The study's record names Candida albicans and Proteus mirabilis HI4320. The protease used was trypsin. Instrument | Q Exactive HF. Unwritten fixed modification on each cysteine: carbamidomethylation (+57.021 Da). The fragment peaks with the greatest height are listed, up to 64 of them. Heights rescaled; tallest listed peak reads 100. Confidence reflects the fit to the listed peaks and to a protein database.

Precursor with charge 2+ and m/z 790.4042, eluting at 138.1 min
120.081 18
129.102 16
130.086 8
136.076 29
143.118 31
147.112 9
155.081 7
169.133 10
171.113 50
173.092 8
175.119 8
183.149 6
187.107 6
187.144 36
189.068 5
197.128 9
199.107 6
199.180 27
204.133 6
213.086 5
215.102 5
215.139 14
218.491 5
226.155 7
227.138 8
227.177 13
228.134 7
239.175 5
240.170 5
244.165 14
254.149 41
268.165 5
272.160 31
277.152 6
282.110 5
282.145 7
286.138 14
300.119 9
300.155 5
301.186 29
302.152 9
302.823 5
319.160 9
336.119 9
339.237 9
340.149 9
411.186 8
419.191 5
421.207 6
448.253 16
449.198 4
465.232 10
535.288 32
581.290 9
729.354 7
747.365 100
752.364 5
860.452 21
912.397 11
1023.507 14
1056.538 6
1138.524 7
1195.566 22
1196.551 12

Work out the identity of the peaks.
147.112 y1+ +K, 244.165 y2+ +P, 301.186 y3+ +G, 448.253 y4+ +F, 535.288 y5+ +S, 747.365 y7+ +PD, 860.452 y8+ +L, 1023.507 y9+ +Y, 1138.524 y10+ +D, 1195.566 y11+ +G, 171.113 b2+ +VA, 272.160 b3+ +T, 129.102 y1-H2O+, 130.086 y1-NH3+, 226.155 y2-H2O+, 227.138 y2-NH3+, 729.354 y7-H2O+, 254.149 b3-H2O+, 143.118 a2+, 155.081 int GP, 173.092 int AT, 187.144 int TL-CO, 197.128 int TL-H2O, 213.086 int PD, 215.139 int TL, 277.152 int YL, 282.110 int PDS-H2O, 286.138 int LGD, 300.119 int PDS, 302.152 int FGP, 336.119 int GDY, 120.081 imm F, 136.076 imm Y

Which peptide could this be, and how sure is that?
VATLGDYLPDSFGPK [0.99]

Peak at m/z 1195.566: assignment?
Identity of m/z 1195.566: y11+ - the last 11 residues (GDYLPDSFGPK), charge 1+.